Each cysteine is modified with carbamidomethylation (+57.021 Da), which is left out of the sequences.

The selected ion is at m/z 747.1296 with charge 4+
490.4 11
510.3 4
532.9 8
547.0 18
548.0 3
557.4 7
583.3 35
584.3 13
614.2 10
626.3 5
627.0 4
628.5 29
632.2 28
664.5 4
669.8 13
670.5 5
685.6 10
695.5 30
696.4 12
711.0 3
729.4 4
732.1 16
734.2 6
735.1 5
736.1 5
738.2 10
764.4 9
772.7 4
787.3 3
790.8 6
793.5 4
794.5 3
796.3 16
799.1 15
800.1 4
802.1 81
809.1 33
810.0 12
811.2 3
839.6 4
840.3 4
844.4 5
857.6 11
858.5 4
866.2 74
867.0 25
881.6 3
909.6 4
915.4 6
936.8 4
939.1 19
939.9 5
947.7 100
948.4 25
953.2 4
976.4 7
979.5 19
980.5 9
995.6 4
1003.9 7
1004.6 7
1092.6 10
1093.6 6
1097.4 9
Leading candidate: none found
Precursor neutral mass: 2984.489 Da

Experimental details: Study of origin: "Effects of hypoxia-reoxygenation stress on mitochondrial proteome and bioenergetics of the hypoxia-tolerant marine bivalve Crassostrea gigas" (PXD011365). Sampled organism(s): Magallana gigas. Experimental condition: material: gill mitochondria; extract: phosphoprotein-enriched mitochondrial proteins. Protease: trypsin. Acquired with CID fragmentation. Low-resolution MS/MS; allow 0.5 m/z on fragment masses.